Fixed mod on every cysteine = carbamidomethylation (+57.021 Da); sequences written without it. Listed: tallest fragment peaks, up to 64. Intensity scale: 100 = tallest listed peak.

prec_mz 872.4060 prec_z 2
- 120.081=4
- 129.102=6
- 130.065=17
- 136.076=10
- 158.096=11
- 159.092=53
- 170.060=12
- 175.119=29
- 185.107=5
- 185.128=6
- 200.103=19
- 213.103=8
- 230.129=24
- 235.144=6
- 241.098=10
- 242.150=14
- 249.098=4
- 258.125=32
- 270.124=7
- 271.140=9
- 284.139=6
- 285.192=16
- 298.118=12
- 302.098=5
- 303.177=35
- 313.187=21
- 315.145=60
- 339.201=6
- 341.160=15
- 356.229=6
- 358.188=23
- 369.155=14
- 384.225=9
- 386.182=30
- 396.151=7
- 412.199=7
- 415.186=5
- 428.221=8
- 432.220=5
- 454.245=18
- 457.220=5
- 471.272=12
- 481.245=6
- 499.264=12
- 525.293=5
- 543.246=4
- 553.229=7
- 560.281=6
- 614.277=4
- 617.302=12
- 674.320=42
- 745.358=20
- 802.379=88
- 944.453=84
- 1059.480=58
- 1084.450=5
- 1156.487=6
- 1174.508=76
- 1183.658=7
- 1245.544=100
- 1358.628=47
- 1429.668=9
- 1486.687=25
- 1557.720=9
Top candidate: WAGALADDAAGAGGGAEGAR
Posterior probability: 99%
Not ruled out: n/a
Monoisotopic mass: 1742.7972 Da; Share of listed intensity explained: 78%; Source protein: SFRICE_030091 (SFRICE_030091, A0A2H1V2V3); Protein's organism: Spodoptera frugiperda; Neutral mass: 1742.797 Da; Residues the ladder does not order: G15-A16, G18-A19
Annotated peaks: 175.119 y1; 303.177 y3; 432.220 y4; 560.281 y6; 617.302 y7; 674.320 y8; 745.358 y9; 802.379 y10; 944.453 y12; 1059.480 y13; 1174.508 y14; 1245.544 y15; 1358.628 y16; 1429.668 y17; 1486.687 y18; 1557.720 y19; 258.125 b2; 315.145 b3; 386.182 b4; 499.264 b5; 1156.487 y14-H2O; 230.129 a2; 358.188 a4; 471.272 a5; 185.128 int. AL; 200.103 int. AGA; 242.150 int. GAL; 271.140 int. AAGA; 302.098 int. ADD; 313.187 int. AGAL; 159.092 immonium W

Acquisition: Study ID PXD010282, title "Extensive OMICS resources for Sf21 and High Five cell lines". The study's record names Spodoptera frugiperda and Trichoplusia ni. Conditions of this sample: strain: Sf21; material: cells; extract: tryptic peptides, high pH reversed-phase prefractionated; method: MaxQuant Andromeda peak list, HCD FTMS. Cleaved with trypsin. Fragment m/z values are singly charged equivalents where a charge could be assigned, and as recorded otherwise.